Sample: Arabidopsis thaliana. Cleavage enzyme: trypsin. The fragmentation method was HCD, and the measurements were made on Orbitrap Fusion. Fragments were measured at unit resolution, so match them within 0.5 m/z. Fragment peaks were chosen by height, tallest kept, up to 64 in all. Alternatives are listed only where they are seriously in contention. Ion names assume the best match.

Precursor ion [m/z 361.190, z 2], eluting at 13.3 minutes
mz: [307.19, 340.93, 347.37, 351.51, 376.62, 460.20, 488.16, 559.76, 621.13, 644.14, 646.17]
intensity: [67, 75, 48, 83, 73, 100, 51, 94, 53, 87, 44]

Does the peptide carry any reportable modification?
No modification to report.

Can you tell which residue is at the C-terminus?
G (glycine).

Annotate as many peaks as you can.
347.37 [y4], 460.20 [y5], 488.16 [b5], 646.17 [b7]

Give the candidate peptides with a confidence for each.
SSSILASG, probability 0.99

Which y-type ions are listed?
y4 and y5.